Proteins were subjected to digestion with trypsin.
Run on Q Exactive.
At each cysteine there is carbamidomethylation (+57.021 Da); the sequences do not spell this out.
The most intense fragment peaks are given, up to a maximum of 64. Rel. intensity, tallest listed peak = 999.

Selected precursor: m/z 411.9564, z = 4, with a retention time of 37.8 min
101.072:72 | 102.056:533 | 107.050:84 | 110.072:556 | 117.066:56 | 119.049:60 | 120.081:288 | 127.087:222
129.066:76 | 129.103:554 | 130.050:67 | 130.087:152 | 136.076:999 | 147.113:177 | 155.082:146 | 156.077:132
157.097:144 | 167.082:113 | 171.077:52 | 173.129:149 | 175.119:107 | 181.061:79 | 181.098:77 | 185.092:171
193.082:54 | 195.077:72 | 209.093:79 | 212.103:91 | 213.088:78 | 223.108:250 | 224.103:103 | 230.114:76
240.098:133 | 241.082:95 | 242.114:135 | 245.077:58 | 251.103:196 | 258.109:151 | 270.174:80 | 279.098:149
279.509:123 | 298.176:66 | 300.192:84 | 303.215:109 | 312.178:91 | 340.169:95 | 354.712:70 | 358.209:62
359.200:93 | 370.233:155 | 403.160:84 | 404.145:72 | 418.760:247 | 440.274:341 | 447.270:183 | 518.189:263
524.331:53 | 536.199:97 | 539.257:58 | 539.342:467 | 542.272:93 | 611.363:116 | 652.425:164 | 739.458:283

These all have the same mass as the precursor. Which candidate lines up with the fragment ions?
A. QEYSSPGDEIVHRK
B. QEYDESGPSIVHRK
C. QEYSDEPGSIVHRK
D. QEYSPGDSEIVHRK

Candidate B, QEYDESGPSIVHRK.

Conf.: 0.99
Fragment matches: a1 (101.07), E immonium (102.06), H immonium (110.07), int(GP-CO) (127.09), y1-H2O (129.10), y1-NH3 (130.09), Y immonium (136.08), y1 (147.11), int(GP) (155.08), int(PS-CO) (157.10), int(PS-H2O) (167.08), int(PS) (185.09), int(SGP-H2O) (224.10), a2 (230.11), b2-H2O (240.10), b2-NH3 (241.08), int(SGP) (242.11), int(DE) (245.08), int(YD-CO) (251.10), b2 (258.11), y4(2+) (270.17), int(YD) (279.10), y7(3+) (279.51), int(PSI) (298.18), int(SIV) (300.19), y2 (303.22), y6(2+) (370.23), b3-H2O (403.16), b3-NH3 (404.15), y7(2+) (418.76), y3 (440.27), y8(2+) (447.27), b4-H2O (518.19), b4 (536.20), y4 (539.34), y5 (652.43), y6 (739.46)